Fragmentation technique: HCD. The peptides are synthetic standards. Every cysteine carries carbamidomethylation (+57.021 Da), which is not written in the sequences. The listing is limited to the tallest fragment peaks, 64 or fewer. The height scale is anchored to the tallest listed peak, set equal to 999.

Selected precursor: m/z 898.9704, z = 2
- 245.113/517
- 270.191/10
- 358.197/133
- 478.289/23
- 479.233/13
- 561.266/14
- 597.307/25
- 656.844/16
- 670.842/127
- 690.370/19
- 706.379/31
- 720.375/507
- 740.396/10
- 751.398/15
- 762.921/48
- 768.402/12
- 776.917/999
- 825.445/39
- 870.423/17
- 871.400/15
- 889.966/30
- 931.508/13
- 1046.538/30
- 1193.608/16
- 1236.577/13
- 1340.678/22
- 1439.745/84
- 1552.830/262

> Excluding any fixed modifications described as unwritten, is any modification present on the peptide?
Nope.

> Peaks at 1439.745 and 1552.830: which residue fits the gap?
The peaks are 113.085 apart, matching leucine or isoleucine (L/I) with residue mass 113.084.

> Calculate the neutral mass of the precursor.
In daltons, 1795.926, from (m/z − 1.00728) × 2.

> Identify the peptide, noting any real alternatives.
LRHAPDLQDFFVLPE
Confidence: confident

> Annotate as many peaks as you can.
245.113 -> y2; 270.191 -> b2; 358.197 -> y3; 478.289 -> b4; 597.307 -> b10^2; 670.842 -> b11^2; 690.370 -> b6; 720.375 -> b12^2; 751.398 -> y6; 768.402 -> b13-17^2; 776.917 -> b13^2; 825.445 -> b14^2; 889.966 -> parent-18^2; 931.508 -> b8; 1046.538 -> b9; 1193.608 -> b10; 1340.678 -> b11; 1439.745 -> b12; 1552.830 -> b13

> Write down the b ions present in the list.
b2, b4, b6, b8, b9, b10, b11, b12, b13 and b14.